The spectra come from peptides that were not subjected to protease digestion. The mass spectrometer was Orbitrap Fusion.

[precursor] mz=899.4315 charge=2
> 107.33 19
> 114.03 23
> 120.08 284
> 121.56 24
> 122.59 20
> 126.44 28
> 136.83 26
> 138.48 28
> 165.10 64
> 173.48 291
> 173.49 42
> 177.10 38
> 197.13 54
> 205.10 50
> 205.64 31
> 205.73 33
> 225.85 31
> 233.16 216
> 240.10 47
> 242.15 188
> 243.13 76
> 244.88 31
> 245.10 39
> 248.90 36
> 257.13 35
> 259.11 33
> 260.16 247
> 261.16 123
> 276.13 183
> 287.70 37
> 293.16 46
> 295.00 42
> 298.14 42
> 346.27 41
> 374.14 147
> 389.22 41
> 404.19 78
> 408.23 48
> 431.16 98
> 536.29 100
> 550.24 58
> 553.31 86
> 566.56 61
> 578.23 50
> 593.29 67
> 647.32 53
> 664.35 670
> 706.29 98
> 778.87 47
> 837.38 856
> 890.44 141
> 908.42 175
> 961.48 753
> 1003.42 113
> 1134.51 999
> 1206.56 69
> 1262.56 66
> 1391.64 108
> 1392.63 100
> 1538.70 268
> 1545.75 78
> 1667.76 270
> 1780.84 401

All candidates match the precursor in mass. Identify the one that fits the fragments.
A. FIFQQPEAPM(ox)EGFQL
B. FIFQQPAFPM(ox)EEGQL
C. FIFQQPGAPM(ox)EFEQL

The answer is FIFQQPEAPM(ox)EGFQL, option A. In terms of matched b and y ions, the counts are 14 for A, 8 for B and 8 for C.

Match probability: 0.99
Annotated peaks:
260.16,y2
593.29,y5
837.38,y7
908.42,y8
1134.51,y10
1262.56,y11
261.16,b2
408.23,b3
536.29,b4
664.35,b5
890.44,b7
961.48,b8
1391.64,b12
1538.70,b13
242.15,y2-H2O
243.13,y2-NH3
389.22,y3-H2O
647.32,b5-NH3
233.16,a2
177.10,GF-CO internal
205.10,GF internal
245.10,PM(ox) internal
257.13,QQ internal
276.13,FQ internal
298.14,PEA internal
374.14,PM(ox)E internal
404.19,FQQ internal
431.16,PM(ox)EG internal
578.23,PM(ox)EGF internal
706.29,PM(ox)EGFQ internal
120.08,Imm-F